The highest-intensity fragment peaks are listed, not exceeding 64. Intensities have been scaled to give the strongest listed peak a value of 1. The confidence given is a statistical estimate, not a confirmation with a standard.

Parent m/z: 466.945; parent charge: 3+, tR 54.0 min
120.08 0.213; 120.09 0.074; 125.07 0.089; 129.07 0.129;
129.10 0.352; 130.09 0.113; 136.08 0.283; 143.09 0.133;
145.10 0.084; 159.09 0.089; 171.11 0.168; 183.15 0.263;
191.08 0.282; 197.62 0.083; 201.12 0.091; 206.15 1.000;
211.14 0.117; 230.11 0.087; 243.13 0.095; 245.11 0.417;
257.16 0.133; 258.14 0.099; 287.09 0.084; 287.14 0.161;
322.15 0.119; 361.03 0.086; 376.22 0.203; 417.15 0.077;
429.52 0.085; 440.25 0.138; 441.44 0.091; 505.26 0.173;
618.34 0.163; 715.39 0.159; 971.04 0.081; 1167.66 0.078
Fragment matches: 129.10 is y1-H2O, 130.09 is y1-NH3, 257.16 is y2-H2O, 258.14 is y2-NH3, 376.22 is y3, 505.26 is y4, 618.34 is y5, 715.39 is y6
Putative peptide: KIELSLPIETQK
Estimated probability: 0.90
Elemental formula: C63H111N15O20
Calculated mass: 1397.8130 Da
Bonds covered: 4 of 11
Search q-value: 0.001
Observed mass: 1397.813 Da
Residues the ladder does not order: K1-L6, T10-K12

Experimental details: Sample details: material: conidial surface peptides (trypsin shaving); medium: potato dextrose agar. The enzyme used for digestion was trypsin. Instrument = Q Exactive HF.